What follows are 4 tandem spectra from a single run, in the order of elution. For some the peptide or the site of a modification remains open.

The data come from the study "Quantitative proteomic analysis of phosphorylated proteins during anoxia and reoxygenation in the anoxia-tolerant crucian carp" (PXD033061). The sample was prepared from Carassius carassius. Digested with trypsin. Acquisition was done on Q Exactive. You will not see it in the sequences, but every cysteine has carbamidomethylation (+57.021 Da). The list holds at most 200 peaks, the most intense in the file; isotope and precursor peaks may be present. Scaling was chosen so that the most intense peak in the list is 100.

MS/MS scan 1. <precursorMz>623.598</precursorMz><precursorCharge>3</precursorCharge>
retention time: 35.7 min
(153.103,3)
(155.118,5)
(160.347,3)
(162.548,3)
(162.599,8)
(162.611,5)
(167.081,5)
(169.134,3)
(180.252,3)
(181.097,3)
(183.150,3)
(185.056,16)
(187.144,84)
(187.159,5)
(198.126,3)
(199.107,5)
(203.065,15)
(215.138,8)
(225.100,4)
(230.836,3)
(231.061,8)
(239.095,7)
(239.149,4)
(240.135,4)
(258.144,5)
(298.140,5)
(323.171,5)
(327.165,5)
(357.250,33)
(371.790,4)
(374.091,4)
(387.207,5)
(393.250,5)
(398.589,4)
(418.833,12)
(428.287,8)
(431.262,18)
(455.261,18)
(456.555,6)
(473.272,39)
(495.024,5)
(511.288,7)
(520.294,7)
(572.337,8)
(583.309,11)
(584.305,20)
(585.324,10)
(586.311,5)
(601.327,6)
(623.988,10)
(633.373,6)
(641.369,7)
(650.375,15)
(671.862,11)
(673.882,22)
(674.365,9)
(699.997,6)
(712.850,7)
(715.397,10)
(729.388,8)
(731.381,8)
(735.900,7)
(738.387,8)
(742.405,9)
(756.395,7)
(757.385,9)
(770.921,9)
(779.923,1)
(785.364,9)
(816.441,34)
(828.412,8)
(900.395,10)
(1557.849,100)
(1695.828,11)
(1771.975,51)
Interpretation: KPDEISDDDDS(+79.97)GSAPLK, strong, 85%
Elemental formula: C73H118N19O36P; Explained intensity: 12%
Fragment matches: y_3 at 357.25, y_4 at 428.29, y_6 at 572.34, b_5 at 583.31, b_7 at 785.36, b_8 at 900.40, y_7-H3PO4 at 641.37, y_8-H3PO4 at 756.40, b_3-H2O at 323.17

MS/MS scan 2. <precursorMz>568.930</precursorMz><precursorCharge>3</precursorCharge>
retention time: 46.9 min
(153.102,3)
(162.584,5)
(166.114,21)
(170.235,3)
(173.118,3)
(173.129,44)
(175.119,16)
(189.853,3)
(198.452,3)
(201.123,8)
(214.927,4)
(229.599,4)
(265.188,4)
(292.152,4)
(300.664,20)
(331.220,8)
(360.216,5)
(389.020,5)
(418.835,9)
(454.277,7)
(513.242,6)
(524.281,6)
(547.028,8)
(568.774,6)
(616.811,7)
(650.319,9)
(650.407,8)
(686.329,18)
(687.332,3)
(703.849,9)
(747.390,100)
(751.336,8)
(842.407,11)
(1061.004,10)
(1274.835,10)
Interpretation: SLSS(+79.97)PKYDFPGDRR, moderate, 65% / SLS(+79.97)SPKYDFPGDRR, very weak, 20%
The peaks do not settle the modification site.
Fragment matches, taking the likeliest candidate: y_1 at 175.12, y_2 at 331.22, y_2++ at 166.11, y_5++ at 300.66, y_6 at 747.39, y_8++ at 513.24, b_2 at 201.12, y_5-NH3++ at 292.15, y_10-H2O++ at 616.81, y_12-H3PO4++ at 703.85, a_2 at 173.13

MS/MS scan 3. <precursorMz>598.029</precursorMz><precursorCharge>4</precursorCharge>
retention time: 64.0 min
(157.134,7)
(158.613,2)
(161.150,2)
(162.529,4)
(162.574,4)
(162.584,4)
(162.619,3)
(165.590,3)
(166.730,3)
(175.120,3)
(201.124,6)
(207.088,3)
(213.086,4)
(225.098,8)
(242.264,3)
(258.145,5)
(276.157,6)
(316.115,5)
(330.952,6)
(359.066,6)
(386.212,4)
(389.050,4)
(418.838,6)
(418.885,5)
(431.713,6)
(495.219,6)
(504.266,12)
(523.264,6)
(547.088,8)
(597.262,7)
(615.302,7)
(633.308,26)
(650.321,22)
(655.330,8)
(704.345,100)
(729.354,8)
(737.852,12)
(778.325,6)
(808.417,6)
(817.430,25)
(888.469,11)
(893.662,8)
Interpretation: HSSLGDHKS(+79.97)LETEALAEDIEK, weak, 55% / HSSLGDHKSLET(+79.97)EALAEDIEK, very weak, 25% / HSS(+79.97)LGDHKSLETEALAEDIEK, very weak, 10%
The peaks do not settle the modification site.
Fragment matches, taking the likeliest candidate: y_2 at 276.16, y_4 at 504.27, y_5 at 633.31, y_6 at 704.35, y_7 at 817.43, y_8 at 888.47, b_2 at 225.10, b_8++ at 431.71, y_2-H2O at 258.15, y_5-H2O at 615.30, b_2-H2O at 207.09, b_14-H3PO4++ at 737.85, b_14-NH3++ at 778.33, internal SL at 201.12, internal AED at 316.12

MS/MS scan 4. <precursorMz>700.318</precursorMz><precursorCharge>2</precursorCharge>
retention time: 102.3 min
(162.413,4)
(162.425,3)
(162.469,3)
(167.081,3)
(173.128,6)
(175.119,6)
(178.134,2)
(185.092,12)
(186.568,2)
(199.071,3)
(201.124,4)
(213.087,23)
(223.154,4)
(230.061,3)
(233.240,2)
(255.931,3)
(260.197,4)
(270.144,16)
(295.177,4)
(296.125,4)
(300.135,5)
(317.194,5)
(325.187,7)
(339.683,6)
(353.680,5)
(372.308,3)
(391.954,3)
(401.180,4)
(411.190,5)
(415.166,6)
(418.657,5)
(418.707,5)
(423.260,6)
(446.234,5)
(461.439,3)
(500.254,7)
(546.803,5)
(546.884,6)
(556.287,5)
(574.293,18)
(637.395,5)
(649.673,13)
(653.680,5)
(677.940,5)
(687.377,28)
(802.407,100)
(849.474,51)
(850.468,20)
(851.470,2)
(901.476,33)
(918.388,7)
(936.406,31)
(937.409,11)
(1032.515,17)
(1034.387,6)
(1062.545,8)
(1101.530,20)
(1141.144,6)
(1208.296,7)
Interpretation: SLS(+79.97)MVDLQEAAR, very strong, 99%
Elemental formula: C54H95N16O23PS; Explained intensity: 46%
Fragment matches: y_1 at 175.12, y_3 at 317.19, y_4 at 446.23, y_5 at 574.29, y_6 at 687.38, y_7 at 802.41, y_8 at 901.48, y_9 at 1032.52, b_2 at 201.12, y_5-H2O at 556.29, y_10-H3PO4 at 1101.53, b_3-H3PO4 at 270.14, b_4-H3PO4 at 401.18, b_5-H3PO4 at 500.25, a_2 at 173.13